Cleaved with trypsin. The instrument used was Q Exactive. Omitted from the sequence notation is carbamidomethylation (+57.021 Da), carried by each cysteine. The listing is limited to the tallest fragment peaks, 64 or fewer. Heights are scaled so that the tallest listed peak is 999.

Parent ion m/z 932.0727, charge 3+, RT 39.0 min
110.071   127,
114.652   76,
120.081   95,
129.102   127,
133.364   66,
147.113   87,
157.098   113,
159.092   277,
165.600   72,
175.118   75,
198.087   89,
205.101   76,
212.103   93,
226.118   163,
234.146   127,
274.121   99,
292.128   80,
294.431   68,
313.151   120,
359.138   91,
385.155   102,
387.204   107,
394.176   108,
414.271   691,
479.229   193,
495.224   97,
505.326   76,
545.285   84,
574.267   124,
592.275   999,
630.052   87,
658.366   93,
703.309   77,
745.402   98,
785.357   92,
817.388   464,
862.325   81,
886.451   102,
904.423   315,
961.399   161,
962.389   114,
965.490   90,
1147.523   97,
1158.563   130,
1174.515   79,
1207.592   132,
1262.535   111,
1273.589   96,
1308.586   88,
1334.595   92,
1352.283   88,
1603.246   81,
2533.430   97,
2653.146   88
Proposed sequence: TMAGQDEEVVQCLADGWSPQPTCSK, strong, 90%
PTMs: only the fixed ones
Molecular formula: C115H180N32O43S3
Mass error: -2.9 ppm
Matched intensity: 48%
Backbone bonds with an ion: 10 of 24
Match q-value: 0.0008
Residues whose order the peaks leave open: T1-E8, V10-D15, G16-W17, P19-Q20
Identified fragments:
ion	m/z
y1	147.113
y2	234.146
y3	394.176
y4	495.224
y5	592.275
y7	817.388
y8	904.423
y10	1147.523
y10(2+)	574.267
b8	862.325
b9	961.399
y1-H2O	129.102
y6-NH3	703.309
a2	205.101
internal PQ	226.118
internal CL	274.121
internal SPQ	313.151
internal DGW	359.138
W immonium	159.092